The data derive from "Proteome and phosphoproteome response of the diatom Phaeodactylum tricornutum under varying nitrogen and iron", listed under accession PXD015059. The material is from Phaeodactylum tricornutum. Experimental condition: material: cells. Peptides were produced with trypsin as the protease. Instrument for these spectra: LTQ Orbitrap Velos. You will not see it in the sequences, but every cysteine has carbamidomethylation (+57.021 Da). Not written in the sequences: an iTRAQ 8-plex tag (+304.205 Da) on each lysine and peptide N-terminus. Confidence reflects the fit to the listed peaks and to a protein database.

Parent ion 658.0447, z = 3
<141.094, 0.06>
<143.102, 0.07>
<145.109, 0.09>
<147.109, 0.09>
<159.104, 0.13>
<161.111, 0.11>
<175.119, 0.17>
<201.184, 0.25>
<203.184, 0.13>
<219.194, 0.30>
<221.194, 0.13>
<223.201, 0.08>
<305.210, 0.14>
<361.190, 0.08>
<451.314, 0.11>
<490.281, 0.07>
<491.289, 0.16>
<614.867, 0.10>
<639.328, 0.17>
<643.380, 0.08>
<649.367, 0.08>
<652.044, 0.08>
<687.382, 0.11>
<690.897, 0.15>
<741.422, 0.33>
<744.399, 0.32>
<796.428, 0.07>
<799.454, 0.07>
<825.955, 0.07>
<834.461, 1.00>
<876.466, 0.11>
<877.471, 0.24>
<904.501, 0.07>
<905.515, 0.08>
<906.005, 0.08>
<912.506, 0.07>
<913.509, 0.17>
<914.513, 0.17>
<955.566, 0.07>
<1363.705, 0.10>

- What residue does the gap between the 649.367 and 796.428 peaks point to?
  The gap is 147.061, which matches phenylalanine (F), residue mass 147.068.

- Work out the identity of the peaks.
  * 175.12 = y1
* 687.38 = y6
* 744.40 = y7
* 690.90 = y10 2+
* 741.42 = y11 2+
* 491.29 = b1
* 649.37 = b3
* 796.43 = b4
* 614.87 = b5 2+
* 643.38 = b6 2+
* 799.45 = b9 2+
* 652.04 = parent-H2O 3+
* 305.21 = cleaved tag

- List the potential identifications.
  WTGFKGPSQISR
Probability correct: 99%

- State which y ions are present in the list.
  y1, y6, y7, y10 and y11.

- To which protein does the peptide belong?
  2-oxoglutarate dehydrogenase, mitochondrial (PTTT1_LOCUS17809, A0A8J9X2L8), residues 625 to 636.